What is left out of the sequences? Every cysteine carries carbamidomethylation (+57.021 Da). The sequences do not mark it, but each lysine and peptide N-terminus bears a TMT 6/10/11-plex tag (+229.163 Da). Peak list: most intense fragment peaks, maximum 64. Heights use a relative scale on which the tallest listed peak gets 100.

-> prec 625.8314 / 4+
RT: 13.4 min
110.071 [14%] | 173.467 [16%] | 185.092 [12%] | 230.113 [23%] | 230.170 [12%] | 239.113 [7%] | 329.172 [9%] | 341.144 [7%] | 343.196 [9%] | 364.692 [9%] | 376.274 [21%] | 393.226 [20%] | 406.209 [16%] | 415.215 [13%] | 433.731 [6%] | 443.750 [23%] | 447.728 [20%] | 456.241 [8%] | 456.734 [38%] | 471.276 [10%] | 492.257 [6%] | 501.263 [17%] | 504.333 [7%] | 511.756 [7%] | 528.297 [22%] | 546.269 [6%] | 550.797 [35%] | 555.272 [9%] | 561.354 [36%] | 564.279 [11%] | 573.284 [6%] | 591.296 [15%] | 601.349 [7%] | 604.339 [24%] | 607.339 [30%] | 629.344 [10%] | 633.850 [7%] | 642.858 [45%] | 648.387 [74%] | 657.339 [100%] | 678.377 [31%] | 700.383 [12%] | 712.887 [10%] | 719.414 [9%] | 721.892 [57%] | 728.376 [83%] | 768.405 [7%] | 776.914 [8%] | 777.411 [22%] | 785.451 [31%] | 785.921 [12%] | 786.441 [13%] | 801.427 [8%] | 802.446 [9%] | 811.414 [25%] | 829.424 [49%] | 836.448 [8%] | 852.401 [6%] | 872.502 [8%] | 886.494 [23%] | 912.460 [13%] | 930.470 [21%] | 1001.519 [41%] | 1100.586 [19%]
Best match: GPSGEATTQSAALVDTHSGQK - near certain
Modifications: only the fixed ones
Elemental formula: C99[13C]8H176N28[15N]2O38
Calculated monoisotopic mass: 2499.2971 Da
Source protein: ER membrane protein complex subunit 1 (CTHT_0014680, G0S1S9)
Location: 1153-1173
Taxon: Chaetomium thermophilum
Residues whose order the peaks leave open: G1-S3
Ion assignments: 110.071: imm(H), 185.092: int. PS, 230.113: int. TQ, 230.170: tag ion, 239.113: int. TH, 343.196: int. SAAL, 376.274: y1, 393.226: y5^2, 443.750: y6^2, 471.276: b3, 492.257: y7-H2O^2, 501.263: y7^2, 504.333: y2, 528.297: b4, 550.797: y8^2, 561.354: y3, 607.339: y9^2, 629.344: a5, 633.850: y10-H2O^2, 642.858: y10^2, 648.387: y4, 657.339: b5, 678.377: y11^2, 700.383: a6, 712.887: y12-H2O^2, 721.892: y12^2, 728.376: b6, 776.914: y13-H2O^2, 777.411: y13-NH3^2, 785.451: y5, 785.921: y13^2, 801.427: a7, 811.414: b7-H2O, 829.424: b7, 836.448: y14^2, 886.494: y6, 912.460: b8-H2O, 930.470: b8, 1001.519: y7, 1100.586: y8

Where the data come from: The sample was taken from Thermochaetoides thermophila. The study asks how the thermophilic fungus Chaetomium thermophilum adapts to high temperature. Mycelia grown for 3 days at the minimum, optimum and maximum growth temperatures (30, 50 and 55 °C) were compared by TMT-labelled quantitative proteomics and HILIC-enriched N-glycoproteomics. The sample: strain: CGMCC 3.17990; material: mycelium; medium: CCM medium; time: 3 days growth; temperature: 30, 50 and 55 °C mixed in one TMT set; fraction: 12. The digesting enzyme was trypsin. Spectra were acquired by HCD fragmentation; the instrument was Q Exactive Plus.